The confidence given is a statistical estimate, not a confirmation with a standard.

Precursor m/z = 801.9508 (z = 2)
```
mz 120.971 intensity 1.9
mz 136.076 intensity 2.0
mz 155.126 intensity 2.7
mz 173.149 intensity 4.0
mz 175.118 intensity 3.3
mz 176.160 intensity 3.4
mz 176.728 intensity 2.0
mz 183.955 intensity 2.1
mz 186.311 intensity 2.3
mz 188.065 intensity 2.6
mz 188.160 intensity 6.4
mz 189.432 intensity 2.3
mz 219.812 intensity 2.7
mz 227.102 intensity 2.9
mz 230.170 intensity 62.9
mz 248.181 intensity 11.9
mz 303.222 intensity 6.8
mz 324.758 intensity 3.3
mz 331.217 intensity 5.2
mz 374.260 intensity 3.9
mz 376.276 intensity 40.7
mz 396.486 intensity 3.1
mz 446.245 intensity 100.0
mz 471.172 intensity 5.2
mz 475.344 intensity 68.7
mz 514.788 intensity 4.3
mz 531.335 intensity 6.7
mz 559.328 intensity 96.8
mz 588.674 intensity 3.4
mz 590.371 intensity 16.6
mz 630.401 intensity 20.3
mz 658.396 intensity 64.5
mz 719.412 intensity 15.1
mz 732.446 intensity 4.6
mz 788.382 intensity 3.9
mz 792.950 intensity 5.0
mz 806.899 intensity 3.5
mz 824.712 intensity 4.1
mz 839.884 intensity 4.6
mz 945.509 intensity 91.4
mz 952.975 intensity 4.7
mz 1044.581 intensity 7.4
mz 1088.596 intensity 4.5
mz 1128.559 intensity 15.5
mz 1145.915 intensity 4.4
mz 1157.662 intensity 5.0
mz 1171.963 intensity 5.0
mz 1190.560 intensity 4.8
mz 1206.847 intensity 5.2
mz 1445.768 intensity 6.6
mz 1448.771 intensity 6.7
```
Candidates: {"[TMT6plex]-TDLVPEEDVK[TMT6plex]": "very strong, 99%"}
PTMs: a TMT 6/10/11-plex tag on the N-terminus and a TMT 6/10/11-plex tag on K10
Calculated mass: 1601.8918 Da
Mass error: -3.0 ppm
Cleavages seen: 8 of 9
Ion assignments: 376.276 (y1); 475.344 (y2); 590.371 (y3); 719.412 (y4); 945.509 (y6); 1044.581 (y7); 1157.662 (y8); 331.217 (b1); 446.245 (b2); 559.328 (b3); 658.396 (b4); 1128.559 (b8); 303.222 (a1); 531.335 (a3); 630.401 (a4); 792.950 (prec-H2O^2+); 227.102 (internal PE); 471.172 (internal PEED); 230.170 (cleaved tag)

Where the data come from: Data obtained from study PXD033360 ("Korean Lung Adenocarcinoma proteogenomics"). The sample derives from Homo sapiens. Conditions of this sample: material: lung tissue; clinical group: never-smoker lung adenocarcinoma without EGFR or ALK alteration; extract: tryptic peptides, high-pH reversed-phase fraction, global proteome; fraction: 16. The peptides come from proteins digested with trypsin. MS/MS on Q Exactive, fragmentation by HCD.